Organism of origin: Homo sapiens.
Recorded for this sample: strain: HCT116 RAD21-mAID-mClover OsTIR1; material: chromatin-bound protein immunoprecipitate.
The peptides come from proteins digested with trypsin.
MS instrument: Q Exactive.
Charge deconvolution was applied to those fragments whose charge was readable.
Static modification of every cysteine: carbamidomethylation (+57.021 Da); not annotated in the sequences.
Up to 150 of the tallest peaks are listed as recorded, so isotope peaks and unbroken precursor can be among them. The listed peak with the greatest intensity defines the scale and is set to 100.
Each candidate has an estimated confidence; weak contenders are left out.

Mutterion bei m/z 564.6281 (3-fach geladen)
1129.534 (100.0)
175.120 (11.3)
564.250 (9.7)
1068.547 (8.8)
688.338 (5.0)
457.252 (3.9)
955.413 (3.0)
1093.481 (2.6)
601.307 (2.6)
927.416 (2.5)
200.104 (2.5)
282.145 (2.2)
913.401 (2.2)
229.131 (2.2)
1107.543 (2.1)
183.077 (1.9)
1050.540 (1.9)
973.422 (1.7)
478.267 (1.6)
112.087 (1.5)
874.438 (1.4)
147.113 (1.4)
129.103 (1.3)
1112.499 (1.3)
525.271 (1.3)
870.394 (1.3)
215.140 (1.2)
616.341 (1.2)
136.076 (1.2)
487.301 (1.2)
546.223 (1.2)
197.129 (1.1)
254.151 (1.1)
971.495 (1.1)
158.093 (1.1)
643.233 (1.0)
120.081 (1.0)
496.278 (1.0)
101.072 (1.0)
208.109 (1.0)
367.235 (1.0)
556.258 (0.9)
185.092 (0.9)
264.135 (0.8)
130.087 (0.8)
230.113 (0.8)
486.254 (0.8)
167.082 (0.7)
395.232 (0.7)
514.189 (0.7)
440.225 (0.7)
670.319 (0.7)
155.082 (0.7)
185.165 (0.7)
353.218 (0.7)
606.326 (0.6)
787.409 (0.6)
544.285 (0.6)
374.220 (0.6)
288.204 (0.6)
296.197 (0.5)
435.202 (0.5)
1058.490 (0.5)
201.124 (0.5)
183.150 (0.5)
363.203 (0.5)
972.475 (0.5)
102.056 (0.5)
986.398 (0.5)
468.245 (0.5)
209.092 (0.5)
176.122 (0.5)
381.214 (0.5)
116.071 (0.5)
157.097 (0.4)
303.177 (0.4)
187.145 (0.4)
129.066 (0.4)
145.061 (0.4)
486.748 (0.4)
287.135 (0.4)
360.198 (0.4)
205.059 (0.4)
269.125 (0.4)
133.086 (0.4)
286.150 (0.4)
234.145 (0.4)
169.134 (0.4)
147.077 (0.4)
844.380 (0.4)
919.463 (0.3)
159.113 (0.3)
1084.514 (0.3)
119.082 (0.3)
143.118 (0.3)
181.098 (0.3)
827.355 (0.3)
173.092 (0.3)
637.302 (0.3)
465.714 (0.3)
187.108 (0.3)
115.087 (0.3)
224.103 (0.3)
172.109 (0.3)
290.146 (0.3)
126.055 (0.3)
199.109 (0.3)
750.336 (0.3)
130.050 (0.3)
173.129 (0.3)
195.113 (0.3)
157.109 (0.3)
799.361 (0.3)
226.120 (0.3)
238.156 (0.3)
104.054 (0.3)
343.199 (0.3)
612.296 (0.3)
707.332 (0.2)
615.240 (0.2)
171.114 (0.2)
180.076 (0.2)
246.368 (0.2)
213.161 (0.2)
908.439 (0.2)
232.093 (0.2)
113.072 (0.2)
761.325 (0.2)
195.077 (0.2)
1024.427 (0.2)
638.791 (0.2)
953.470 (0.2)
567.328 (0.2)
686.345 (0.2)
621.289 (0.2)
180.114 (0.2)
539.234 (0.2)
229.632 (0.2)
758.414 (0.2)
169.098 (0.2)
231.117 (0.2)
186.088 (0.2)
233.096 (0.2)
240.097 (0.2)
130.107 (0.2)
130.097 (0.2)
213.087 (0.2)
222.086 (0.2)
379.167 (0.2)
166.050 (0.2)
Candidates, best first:
- QTARSGRNQSVLCSK (tentative, 60%)
- something unlisted (tentative, 40%)
Peak assignments:
- 1068.547: b10-H2O
- 457.252: b4
- 601.307: b6
- 229.131: b4²⁺
- 112.087: immonium R-NH3
- 147.113: y1
- 129.103: y1-H2O
- 101.072: a1
- 264.135: b5-NH3²⁺
- 130.087: y1-NH3
- 230.113: b2
- 440.225: b4-NH3
- 606.326: y5
- 544.285: b5
- 234.145: y2
- 229.632: b4²⁺ 13C
- 231.117: b2 13C
- 213.087: b2-NH3